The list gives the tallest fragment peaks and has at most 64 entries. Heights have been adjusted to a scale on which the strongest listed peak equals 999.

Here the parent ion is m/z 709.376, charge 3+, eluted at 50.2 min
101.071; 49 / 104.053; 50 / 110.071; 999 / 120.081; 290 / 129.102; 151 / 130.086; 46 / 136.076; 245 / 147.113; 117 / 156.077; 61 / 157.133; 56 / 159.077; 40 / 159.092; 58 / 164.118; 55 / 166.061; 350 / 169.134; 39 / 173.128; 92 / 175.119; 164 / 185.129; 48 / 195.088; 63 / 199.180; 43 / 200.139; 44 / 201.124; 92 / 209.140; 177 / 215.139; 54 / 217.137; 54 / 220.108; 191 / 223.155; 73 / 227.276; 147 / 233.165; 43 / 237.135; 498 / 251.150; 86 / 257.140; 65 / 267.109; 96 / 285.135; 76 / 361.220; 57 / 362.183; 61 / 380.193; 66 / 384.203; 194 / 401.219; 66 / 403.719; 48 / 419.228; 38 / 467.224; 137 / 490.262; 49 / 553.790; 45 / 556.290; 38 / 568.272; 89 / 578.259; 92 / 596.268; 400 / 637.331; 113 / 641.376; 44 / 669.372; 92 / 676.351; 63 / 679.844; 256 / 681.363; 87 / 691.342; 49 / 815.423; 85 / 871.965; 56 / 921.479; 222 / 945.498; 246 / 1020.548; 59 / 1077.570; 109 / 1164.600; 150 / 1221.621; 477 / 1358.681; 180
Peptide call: VHFISALHGSGVGNLFESVR
Confidence in the match: very strong, 99%
Formula: C96H148N28O27
Calculated mass: 2125.1069 Da
Matched intensity: 62%
Bond coverage: 14 of 19
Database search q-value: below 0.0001
Neutral mass: 2125.106 Da
Residues whose order the peaks leave open: S5-L7, G13-L15, S18-V19
Peak labels: 110.071 = H immonium; 120.081 = F immonium; 157.133 = AL-CO internal; 159.077 = SA internal; 173.128 = IS-CO internal; 175.119 = y1; 185.129 = AL internal; 195.088 = HG internal; 201.124 = IS internal; 209.140 = a2; 223.155 = LH-CO internal; 237.135 = b2; 251.150 = LH internal; 257.140 = HF-CO internal; 285.135 = HF internal; 361.220 = y3; 384.203 = b3; 419.228 = FISA internal; 490.262 = y4; 553.790 = b11²⁺; 637.331 = y5; 676.351 = y19³⁺; 679.844 = y13²⁺; 815.423 = y16²⁺; 871.965 = y17²⁺; 921.479 = y8; 945.498 = y18²⁺; 1020.548 = y9; 1077.570 = y10; 1164.600 = y11; 1221.621 = y12; 1358.681 = y13

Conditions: Peptides were generated by digestion with trypsin. For these spectra the fragmentation method was HCD.